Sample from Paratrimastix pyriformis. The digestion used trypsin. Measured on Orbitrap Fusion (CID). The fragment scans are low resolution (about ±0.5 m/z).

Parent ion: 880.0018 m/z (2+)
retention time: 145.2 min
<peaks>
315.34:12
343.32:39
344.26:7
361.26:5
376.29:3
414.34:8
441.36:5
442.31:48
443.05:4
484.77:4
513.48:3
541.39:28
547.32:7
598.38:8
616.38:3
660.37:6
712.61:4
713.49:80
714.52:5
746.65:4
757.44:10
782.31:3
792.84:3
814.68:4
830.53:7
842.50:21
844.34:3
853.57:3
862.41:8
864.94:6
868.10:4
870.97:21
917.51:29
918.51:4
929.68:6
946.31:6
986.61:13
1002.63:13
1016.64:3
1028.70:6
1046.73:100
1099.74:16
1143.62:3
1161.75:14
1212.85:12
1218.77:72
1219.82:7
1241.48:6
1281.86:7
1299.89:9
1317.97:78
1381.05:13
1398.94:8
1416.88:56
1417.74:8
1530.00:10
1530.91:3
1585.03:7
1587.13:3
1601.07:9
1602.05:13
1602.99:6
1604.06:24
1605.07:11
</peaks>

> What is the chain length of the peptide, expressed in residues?
A total of 14 residues.

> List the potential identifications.
(+229.16)-LVVGDESGLLSVWR, 0.99

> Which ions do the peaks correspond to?
| m/z | ion |
|---|---|
| 315.34 | a1 |
| 343.32 | b1 |
| 361.26 | y2 |
| 414.34 | a2 |
| 442.31 | b2 or y3-H2O |
| 513.48 | a3 |
| 541.39 | b3 |
| 547.32 | y4 |
| 660.37 | y5 |
| 713.49 | b5 |
| 714.52 | b5 isotope |
| 814.68 | a6 |
| 830.53 | y7 |
| 842.50 | b6 |
| 870.97 | prec-H2O^2 |
| 917.51 | y8 |
| 918.51 | y8 isotope |
| 929.68 | b7 |
| 986.61 | b8 |
| 1028.70 | y9-H2O |
| 1046.73 | y9 |
| 1099.74 | b9 |
| 1143.62 | y10-H2O |
| 1161.75 | y10 |
| 1212.85 | b10 |
| 1218.77 | y11 |
| 1219.82 | y11 isotope |
| 1281.86 | b11-H2O |
| 1299.89 | b11 |
| 1317.97 | y12 |
| 1381.05 | b12-H2O |
| 1416.88 | y13 |
| 1417.74 | y13 isotope |
| 1585.03 | b13 |

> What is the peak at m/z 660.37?
It is y5 at m/z 660.37: the last 5 residues (LSVWR), charge 1+.